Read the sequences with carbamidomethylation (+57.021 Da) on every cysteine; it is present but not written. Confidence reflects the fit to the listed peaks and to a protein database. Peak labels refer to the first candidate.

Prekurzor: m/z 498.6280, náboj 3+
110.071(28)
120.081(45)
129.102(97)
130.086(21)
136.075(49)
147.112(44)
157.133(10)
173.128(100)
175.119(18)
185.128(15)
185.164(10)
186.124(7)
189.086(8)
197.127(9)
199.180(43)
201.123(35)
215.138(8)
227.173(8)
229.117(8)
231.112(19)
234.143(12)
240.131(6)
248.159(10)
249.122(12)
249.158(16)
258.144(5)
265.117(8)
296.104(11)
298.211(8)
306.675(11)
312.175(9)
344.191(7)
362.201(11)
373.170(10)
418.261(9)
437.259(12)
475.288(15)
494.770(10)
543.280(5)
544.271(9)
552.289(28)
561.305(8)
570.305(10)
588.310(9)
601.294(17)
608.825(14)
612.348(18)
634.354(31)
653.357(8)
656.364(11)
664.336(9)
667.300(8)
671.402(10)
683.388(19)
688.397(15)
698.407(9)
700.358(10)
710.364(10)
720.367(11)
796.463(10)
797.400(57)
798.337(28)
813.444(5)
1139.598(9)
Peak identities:
y1 +K	147.112
y2 +S	234.143
y3 +Q	362.201
y4 +I	475.288
y5 +H	612.348
y5++	306.675
y6 +A	683.388
y7 +L	796.463
y10 +EDV	1139.598
y10++	570.305
y11++ +K	634.354
b2 +LL	227.173
b6	698.407
y1-H2O	129.102
y1-NH3	130.086
y3-H2O	344.191
y10-H2O++	561.305
a2	199.180
internal-KED	373.170
imm(H)	110.071
Match: LLKEDVLAHIQSK
Match confidence: 0.99
Elemental formula: C67H116N18O20
Precursor error: +0.6 ppm
Share of listed intensity explained: 37%
Bonds covered: 9 of 12
Protein match: Dihydrolipoamide acetyltransferase component of pyruvate dehydrogenase complex (A0A7M7IP70)
Location: 321-333
Residues the ladder does not order: E4-V6

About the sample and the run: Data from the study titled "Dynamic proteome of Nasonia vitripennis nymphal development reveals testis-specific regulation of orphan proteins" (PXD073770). The sample material stems from Nasonia vitripennis. For digestion, trypsin was used. Run on Q Exactive HF.